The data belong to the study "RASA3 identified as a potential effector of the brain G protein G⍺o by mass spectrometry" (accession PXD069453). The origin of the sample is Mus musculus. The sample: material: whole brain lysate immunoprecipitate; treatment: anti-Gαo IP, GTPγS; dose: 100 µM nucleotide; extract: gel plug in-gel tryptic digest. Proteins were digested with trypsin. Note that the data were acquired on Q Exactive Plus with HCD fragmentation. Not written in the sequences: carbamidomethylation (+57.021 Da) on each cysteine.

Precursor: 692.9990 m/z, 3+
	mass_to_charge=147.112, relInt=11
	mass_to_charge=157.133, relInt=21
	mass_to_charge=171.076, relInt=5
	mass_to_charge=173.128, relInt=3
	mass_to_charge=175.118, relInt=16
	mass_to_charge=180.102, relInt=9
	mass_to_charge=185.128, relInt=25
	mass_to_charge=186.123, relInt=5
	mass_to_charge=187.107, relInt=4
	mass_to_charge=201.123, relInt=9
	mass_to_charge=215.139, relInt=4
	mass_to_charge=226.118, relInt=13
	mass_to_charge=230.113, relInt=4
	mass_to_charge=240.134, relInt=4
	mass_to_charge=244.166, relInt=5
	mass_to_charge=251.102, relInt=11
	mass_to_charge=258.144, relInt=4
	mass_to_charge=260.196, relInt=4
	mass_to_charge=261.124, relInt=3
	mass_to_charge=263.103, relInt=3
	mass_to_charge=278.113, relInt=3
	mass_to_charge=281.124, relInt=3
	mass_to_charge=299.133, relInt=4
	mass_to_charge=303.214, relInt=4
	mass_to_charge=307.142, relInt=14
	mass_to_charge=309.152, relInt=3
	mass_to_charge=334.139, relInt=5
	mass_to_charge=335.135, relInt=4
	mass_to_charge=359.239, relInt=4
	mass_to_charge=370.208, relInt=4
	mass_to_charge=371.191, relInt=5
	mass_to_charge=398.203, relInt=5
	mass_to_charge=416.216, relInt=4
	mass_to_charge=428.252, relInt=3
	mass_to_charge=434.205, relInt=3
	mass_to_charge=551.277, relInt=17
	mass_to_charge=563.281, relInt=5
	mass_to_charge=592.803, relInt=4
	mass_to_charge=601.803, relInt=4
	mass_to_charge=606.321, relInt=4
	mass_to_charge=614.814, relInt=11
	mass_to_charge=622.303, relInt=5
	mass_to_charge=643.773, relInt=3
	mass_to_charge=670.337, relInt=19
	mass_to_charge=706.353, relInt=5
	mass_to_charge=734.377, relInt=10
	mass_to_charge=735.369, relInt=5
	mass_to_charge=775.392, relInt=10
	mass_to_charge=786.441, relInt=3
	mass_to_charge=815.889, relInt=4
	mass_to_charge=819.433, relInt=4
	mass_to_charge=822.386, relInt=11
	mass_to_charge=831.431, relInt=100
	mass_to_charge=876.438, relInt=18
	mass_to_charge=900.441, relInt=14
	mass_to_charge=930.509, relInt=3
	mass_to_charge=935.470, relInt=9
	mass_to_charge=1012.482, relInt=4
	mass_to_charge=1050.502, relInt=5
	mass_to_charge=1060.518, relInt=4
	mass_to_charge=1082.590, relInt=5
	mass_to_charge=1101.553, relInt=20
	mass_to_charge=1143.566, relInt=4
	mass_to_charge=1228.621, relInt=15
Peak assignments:
175.118 → y1
303.214 → y2
734.377 → y7
831.431 → y8
416.216 → y8++
930.509 → y9
1228.621 → y12
614.814 → y12++
815.889 → y16++
185.128 → b2
157.133 → a2
281.124 → internal-PSN-H2O
299.133 → internal-PSN
334.139 → internal-AFD
398.203 → internal-PSNV
Ranked matches:
1. IAFDAESDPSNVPGSGTEKR 90%
Elemental formula: C87H137N25O34; Calculated mass: 2075.9760 Da; Protein's organism: Mus musculus; Precursor neutral mass: 2075.975 Da
Likely also present: ALTPQTAETDAIR (2+, m/z 693.87): y3 359.239, y7 775.392, y8 876.438, y10 1101.553